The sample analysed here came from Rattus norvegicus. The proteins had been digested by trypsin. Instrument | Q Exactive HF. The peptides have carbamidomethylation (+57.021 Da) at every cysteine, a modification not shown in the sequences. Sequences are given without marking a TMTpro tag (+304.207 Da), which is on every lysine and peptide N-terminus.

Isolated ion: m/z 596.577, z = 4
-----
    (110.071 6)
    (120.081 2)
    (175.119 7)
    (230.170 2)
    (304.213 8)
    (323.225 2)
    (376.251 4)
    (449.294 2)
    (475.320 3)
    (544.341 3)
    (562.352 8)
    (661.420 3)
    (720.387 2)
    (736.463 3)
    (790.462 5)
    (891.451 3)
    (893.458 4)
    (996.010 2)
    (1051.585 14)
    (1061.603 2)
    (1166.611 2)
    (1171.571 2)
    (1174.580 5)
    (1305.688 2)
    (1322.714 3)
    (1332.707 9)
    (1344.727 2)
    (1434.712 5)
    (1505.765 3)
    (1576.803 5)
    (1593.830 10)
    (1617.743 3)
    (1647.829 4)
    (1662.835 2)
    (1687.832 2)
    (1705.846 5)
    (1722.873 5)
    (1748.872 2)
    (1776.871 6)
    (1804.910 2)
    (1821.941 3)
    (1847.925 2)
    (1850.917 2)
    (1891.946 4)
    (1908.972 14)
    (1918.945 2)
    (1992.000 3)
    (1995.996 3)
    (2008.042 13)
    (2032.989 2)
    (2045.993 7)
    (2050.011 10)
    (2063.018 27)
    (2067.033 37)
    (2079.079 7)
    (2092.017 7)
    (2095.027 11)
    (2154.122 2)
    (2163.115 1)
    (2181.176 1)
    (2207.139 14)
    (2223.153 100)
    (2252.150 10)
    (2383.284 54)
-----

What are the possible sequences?
  AVSVEAAERDWEEKR (very high)

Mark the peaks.
ion	m/z
prec	2383.284
y(13)	1908.972
y(5)	1051.585
y(14)	2008.042
y(10)	1593.830
b(10)	1332.707
b(3)	562.352
y(2)^2+	304.213
y(1)	175.119
b(13)	1776.871
y(11)-NH3	1705.846
b(5)	790.462
y(11)	1722.873
y(10)-NH3	1576.803
b(12)	1647.829
y(13)-NH3	1891.946
b(1)	376.251
b(2)	475.320
y(9)-NH3	1505.765
b(3)-H2O	544.341
b(4)	661.420
y(7)	1322.714
y(12)	1821.941
y(3)	736.463
a(13)	1748.872
y(6)	1166.611
y(12)-NH3	1804.910
y(14)-NH3^2+	996.010
y(7)-NH3	1305.688

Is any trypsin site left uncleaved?
2: after R9 and K14.

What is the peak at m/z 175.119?
m/z 175.119 is identified as y(1), representing the last residue (R), charge 1+.